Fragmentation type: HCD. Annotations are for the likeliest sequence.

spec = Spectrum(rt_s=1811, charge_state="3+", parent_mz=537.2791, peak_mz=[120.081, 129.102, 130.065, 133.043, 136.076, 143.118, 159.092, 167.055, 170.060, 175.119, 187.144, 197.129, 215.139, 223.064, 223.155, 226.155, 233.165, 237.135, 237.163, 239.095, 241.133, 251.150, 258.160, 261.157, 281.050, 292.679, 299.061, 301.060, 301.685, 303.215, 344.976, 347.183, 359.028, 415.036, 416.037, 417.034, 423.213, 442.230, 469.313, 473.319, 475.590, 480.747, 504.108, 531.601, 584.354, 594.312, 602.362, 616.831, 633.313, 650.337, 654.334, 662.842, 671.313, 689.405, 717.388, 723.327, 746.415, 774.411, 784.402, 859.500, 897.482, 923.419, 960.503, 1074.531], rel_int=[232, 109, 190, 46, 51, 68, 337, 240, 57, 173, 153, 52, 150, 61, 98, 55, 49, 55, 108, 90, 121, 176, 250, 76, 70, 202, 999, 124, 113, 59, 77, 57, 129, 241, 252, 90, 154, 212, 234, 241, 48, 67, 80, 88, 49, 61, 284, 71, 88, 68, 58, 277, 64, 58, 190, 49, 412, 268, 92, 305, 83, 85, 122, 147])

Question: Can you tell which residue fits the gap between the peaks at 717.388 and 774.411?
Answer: Gap of 57.023 observed, consistent with residue mass 57.021 for glycine (G).

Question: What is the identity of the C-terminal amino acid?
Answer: Arginine, symbol R.

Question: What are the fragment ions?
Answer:
175.12  y1
303.22  y2
473.32  y4
237.16  y4++
602.36  y5
301.69  y5++
717.39  y6
774.41  y7
480.75  y8++
1074.53  y9
594.31  y10++
662.84  y11++
442.23  y11+++
423.21  b3
650.34  b5
584.35  y5-H2O
292.68  y5-H2O++
654.33  y11-NH3++
633.31  b5-NH3
258.16  a2
531.60  precursor-NH3+++
159.09  imm(W)

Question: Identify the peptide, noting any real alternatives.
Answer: WVHLNWGDEGLKR
How sure: 0.99